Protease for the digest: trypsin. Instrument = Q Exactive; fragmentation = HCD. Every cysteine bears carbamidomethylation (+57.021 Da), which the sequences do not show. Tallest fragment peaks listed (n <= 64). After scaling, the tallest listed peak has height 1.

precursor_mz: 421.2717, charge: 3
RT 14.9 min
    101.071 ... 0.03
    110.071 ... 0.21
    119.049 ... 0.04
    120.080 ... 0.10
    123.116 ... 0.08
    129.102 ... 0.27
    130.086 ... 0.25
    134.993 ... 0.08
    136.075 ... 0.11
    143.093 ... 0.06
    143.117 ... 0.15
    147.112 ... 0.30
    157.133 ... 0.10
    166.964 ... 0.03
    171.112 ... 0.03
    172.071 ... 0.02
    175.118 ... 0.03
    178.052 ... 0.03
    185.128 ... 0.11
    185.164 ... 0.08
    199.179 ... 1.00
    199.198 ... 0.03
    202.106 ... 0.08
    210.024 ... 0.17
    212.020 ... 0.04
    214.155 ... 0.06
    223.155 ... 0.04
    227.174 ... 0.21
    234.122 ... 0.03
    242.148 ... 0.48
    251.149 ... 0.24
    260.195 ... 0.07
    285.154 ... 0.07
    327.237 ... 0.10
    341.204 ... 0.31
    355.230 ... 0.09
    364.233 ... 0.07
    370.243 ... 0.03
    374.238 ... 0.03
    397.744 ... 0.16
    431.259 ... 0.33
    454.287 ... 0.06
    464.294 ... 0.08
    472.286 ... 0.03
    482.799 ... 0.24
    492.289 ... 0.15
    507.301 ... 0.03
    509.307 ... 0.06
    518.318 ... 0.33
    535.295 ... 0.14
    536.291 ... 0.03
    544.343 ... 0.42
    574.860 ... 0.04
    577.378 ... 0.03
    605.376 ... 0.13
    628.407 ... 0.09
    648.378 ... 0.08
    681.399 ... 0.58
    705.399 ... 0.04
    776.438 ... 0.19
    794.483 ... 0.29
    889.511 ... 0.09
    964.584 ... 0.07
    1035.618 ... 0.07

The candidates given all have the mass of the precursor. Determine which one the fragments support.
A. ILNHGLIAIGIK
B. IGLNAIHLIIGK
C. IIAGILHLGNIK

C (IIAGILHLGNIK). Series b and y, matched ions: 8 for A, 3 for B and 17 for C.

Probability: 0.99
Ions assigned: [(110.071, "Imm-H"), (129.102, "y(1)-18"), (130.086, "y(1)-17"), (143.117, "int. GI-28"), (147.112, "y(1)"), (157.133, "int. IA-28"), (171.112, "int. GI"), (172.071, "int. GN"), (185.128, "int. IA"), (199.179, "a(2)"), (223.155, "int. LH-28"), (227.174, "b(2)"), (242.148, "int. IAG"), (251.149, "int. LH"), (260.195, "y(2)"), (285.154, "int. LGN"), (327.237, "a(4)"), (341.204, "y(6)^2"), (355.230, "b(4)"), (364.233, "int. ILH"), (374.238, "y(3)"), (397.744, "y(7)^2"), (431.259, "y(4)"), (454.287, "y(8)^2"), (482.799, "y(9)^2"), (518.318, "y(10)^2"), (544.343, "y(5)"), (574.860, "y(11)^2"), (681.399, "y(6)"), (794.483, "y(7)"), (964.584, "y(9)"), (1035.618, "y(10)")]